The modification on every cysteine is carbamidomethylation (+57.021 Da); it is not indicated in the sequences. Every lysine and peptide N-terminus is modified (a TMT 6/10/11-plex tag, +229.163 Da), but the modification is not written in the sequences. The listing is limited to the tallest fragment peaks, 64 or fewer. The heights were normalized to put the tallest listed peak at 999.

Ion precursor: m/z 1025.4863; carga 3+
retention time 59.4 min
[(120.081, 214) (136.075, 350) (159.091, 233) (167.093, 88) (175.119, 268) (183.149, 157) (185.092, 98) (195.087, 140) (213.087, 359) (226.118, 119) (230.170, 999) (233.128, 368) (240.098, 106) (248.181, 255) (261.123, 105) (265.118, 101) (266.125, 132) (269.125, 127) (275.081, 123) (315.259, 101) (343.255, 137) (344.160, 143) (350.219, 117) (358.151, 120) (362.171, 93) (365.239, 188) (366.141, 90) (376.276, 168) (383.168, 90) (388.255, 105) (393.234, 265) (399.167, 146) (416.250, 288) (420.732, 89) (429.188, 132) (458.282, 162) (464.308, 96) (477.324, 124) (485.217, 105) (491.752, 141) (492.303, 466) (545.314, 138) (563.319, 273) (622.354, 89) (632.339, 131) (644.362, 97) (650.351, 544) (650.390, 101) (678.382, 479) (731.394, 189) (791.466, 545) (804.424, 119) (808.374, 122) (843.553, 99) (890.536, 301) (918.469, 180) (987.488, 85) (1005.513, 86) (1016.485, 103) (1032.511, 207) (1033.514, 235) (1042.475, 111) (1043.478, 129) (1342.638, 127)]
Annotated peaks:
y1: 175.119
y3++: 226.118
y6: 808.374
y8: 1042.475
b1: 416.250
b2: 563.319
b3: 650.351
b5: 804.424
b6: 918.469
b7: 1032.511
b3-H2O: 632.339
a1: 388.255
a3: 622.354
int(AGH): 266.125
int(PGN): 269.125
int(PYT-H2O): 344.160
int(GHY): 358.151
int(PYT): 362.171
int(PGNN): 383.168
int(PDW): 399.167
int(YAGH): 429.188
F immonium: 120.081
Y immonium: 136.075
W immonium: 159.091
intact tag: 230.170
b7 M+1: 1033.514
y8 M+1: 1043.478
Shortlist: {"WFSPGNNPYTGAPDWLYAGHYFER": "90%"}
Modifications: only the fixed ones | Share of listed intensity explained: 47% | Backbone bonds with an ion: 10 of 23 | Protein match: Oxysterol-binding protein (Osbpl2, A6KMB6) | Position in protein: 451-474 | Precursor neutral mass: 3073.437 Da | Residues whose order the peaks leave open: P4-G5, P8-L16, Y17-A18, G19-Y21, F22-E23

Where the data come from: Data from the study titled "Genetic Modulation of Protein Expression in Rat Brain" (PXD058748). The sample is from Rattus norvegicus. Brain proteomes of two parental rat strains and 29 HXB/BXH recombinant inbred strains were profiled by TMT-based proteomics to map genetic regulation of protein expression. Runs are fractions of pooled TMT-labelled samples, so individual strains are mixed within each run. Conditions of this sample: material: whole brain. The digestion used trypsin. Acquired on Orbitrap Fusion with HCD.